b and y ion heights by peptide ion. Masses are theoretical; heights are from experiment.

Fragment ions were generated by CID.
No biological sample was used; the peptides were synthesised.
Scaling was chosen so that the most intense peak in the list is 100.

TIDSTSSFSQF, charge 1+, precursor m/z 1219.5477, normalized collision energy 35
381.177 4 y3
417.198 2 b4
518.246 7 b5
528.245 8 y4
605.278 7 b6
615.277 15 y5
692.310 8 b7
702.309 24 y6
803.357 100 y7
839.378 35 b8
890.389 60 y8
926.410 20 b9
1005.416 23 y9
1054.469 85 b10

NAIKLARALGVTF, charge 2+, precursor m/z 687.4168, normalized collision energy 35
267.134 31 y2
299.171 53 b3
366.202 2 y3
384.248 5 b7^2
419.767 3 b8^2
423.224 7 y4
427.266 4 b4
476.309 11 b9^2
504.819 15 b10^2
536.308 6 y5
538.335 22 y10^2
540.350 80 b5
554.353 61 b11^2
594.877 50 y11^2
604.877 90 b12^2
607.345 7 y6
611.388 11 b6
630.395 4 y12^2
763.446 26 y7
767.489 22 b7
834.483 74 y8
838.526 19 b8
947.567 100 y9
951.610 71 b9
1008.631 16 b10
1075.662 80 y10
1107.700 53 b11
1188.746 9 y11
1208.747 2 b12

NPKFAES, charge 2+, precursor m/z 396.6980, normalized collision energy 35
212.103 29 b2
235.092 6 y2
279.655 29 b5^2
306.130 4 y3
340.198 75 b3
344.177 59 b6^2
453.198 9 y4
487.266 5 b4
558.303 12 b5
581.293 15 y5
678.346 11 y6
687.346 100 b6